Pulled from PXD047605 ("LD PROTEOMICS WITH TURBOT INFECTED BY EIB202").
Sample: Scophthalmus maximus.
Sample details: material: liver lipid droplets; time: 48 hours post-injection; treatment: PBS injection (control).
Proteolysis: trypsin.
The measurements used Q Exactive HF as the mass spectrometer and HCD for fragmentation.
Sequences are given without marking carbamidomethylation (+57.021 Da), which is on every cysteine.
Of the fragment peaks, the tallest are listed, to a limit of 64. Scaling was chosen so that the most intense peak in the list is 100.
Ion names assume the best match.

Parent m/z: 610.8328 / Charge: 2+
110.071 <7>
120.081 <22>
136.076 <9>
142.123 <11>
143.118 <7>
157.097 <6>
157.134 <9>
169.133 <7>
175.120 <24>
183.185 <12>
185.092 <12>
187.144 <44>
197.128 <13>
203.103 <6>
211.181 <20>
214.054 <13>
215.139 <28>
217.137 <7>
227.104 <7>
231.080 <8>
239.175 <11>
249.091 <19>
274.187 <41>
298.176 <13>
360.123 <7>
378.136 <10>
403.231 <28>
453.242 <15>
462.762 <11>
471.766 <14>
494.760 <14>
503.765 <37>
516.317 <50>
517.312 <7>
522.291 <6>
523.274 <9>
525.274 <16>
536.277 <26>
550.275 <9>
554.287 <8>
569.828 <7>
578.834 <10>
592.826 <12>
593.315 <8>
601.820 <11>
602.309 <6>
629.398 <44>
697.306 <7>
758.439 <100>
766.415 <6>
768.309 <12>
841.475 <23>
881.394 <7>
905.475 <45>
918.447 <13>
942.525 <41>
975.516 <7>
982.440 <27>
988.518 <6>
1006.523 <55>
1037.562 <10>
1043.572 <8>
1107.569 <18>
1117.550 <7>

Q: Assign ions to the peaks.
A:
175.120  y1 +R
274.187  y2 +V
403.231  y3 +E
516.317  y4 +L
629.398  y5 +L
758.439  y6 +E
905.475  y7 +M[+15.9949]
453.242  y7²⁺
1006.523  y8 +T
503.765  y8²⁺
1107.569  y9 +T
554.287  y9²⁺
215.139  b2 +LT
841.475  y7-CH4SO
942.525  y8-CH4SO
988.518  y8-H2O
471.766  y8-CH4SO²⁺
494.760  y8-H2O²⁺
1043.572  y9-CH4SO
522.291  y9-CH4SO²⁺
197.128  b2-H2O
298.176  b3-H2O
187.144  a2
578.834  precursor-CH4SO²⁺
601.820  precursor-H2O²⁺
185.092  internal TT-H2O
203.103  internal TT
231.080  internal TM[+15.9949]-H2O
249.091  internal TM[+15.9949]

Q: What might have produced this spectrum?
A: LTTM[+15.9949]ELLEVR
How sure: 0.99

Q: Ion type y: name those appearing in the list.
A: y1, y2, y3, y4, y5, y6, y7, y8 and y9.

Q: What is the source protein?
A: Spectrin beta chain (SPTBN1, A0A8D3CHJ4), residues 2112 to 2121 (shared; other genes: 1).

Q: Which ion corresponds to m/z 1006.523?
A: The ion observed at m/z 1006.523 is y8. It represents the last 8 residues (TMELLEVR), charge 1+.